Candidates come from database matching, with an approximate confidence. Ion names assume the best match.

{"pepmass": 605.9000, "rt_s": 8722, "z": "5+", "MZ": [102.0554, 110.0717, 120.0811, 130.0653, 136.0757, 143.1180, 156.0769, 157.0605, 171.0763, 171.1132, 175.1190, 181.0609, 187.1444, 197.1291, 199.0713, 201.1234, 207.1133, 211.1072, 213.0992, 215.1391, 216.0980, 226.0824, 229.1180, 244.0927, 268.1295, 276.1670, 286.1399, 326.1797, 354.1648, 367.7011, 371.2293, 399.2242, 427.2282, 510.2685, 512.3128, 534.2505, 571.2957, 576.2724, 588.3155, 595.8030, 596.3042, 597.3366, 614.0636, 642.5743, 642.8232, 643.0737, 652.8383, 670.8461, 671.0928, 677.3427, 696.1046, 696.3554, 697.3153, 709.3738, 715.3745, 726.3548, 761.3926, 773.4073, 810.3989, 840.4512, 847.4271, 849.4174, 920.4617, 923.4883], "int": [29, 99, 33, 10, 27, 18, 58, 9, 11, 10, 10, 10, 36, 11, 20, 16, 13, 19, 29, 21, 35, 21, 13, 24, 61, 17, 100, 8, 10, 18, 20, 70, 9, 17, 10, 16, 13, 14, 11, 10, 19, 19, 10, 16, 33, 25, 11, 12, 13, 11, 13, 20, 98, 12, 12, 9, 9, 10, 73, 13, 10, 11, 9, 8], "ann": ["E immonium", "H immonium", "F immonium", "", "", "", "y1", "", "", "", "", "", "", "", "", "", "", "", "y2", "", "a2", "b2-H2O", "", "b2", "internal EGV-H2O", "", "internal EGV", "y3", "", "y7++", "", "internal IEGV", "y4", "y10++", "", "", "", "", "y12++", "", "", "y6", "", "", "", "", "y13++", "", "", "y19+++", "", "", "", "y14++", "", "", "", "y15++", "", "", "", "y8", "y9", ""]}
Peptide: NETLDATHLAEFHQIEGVVADHGLTLGH at M+1 (toss-up) / NETLDATHLAEFHQ[+0.9840]IEGVVADHGLTLGH (long shot) / N[+0.9840]ETLDATHLAEFHQIEGVVADHGLTLGH (long shot)
Measured neutral mass: 3024.464 Da (M+1 peak)

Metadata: The sample was sourced from Homo sapiens. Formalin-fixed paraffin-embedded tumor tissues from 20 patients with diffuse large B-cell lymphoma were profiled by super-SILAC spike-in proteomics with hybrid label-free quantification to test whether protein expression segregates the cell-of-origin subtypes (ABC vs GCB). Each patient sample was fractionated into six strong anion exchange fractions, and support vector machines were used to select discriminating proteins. Recorded for this sample: material: formalin-fixed paraffin-embedded tumor tissue; clinical group: diffuse large B-cell lymphoma; mixed: patient tumor and super-SILAC cell line standard; extract: tryptic peptides, strong anion exchange fractionation. Dissociation method: HCD.